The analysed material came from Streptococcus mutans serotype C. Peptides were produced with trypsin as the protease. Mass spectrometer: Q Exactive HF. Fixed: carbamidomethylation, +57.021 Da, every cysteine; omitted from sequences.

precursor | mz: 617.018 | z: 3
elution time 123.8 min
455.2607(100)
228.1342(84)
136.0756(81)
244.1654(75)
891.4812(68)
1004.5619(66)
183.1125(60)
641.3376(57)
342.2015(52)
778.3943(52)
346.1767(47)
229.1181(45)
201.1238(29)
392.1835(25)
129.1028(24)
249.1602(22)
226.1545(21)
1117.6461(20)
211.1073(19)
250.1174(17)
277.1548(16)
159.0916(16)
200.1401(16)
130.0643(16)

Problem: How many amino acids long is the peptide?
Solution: Number of residues: 15.

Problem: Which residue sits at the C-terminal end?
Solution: Lysine (K).

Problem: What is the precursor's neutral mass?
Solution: Taking the proton mass 1.00728 off the m/z and then multiplying by 3 gives 1848.032 Da.

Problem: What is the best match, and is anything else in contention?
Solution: LNYLDLLLIHWPNPK (99%)

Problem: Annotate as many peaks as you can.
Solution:
| m/z | ion |
|---|---|
| 455.2607 | y_4 |
| 228.1342 | b_2 |
| 136.0756 | imm. Y |
| 244.1654 | y_2 |
| 891.4812 | y_7 |
| 1004.5619 | y_8 |
| 641.3376 | y_5 |
| 342.2015 | LDL internal |
| 778.3943 | y_6 |
| 229.1181 | LD internal |
| 201.1238 | LD-CO internal |
| 392.1835 | YLD internal |
| 129.1028 | y_1-H2O |
| 249.1602 | YL-CO internal |
| 226.1545 | y_2-H2O |
| 1117.6461 | y_9 |
| 211.1073 | b_2-NH3 |
| 277.1548 | YL internal |
| 159.0916 | imm. W |
| 200.1401 | a_2 |

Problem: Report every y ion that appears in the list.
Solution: y2, y4, y5, y6, y7, y8 and y9.

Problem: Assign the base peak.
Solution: The peak at m/z 455.2607 is assigned to y_4, which represents the last 4 residues (PNPK), charge 1+.

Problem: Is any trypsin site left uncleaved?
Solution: None.